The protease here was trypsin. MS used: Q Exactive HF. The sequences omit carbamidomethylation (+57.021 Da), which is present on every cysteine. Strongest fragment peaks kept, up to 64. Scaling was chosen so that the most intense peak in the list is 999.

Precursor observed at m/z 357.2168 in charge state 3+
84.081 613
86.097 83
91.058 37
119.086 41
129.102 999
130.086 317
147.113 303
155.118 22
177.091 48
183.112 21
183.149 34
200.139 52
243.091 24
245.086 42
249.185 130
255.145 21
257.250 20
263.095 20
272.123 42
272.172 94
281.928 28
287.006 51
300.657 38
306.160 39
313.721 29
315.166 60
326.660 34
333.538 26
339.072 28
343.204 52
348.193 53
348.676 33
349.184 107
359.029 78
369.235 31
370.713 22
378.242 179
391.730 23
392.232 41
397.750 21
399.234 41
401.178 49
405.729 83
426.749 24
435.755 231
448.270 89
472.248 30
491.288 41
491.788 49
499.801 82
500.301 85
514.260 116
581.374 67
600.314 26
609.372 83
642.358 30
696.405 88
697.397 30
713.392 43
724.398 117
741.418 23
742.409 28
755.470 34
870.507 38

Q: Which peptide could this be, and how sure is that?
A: AKDERIPLK [near certain, 99%]

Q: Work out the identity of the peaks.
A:
- y1-H2O+, 129.102
- imm(K-NH3), 84.081
- y1-NH3+, 130.086
- y1+, 147.113
- y7++, 435.755
- y6++, 378.242
- int. DERI, 514.260
- y8++ 13C, 500.301
- b7++, 405.729
- imm(L/I), 86.097
- y8++, 499.801
- b3+, 315.166
- b6-H2O++, 348.193
- b2+, 200.139
- y8-NH3++ 13C, 491.788
- int. DER, 401.178
- b6+, 713.392
- y8-NH3++, 491.288
- int. ERI, 399.234
- y7+, 870.507
- b5++, 300.657
- y6+, 755.470
- y6-H2O++, 369.235
- y5++, 313.721
- b5+, 600.314
- y8+++, 333.538
- y7-H2O++, 426.749
- b2-NH3+, 183.112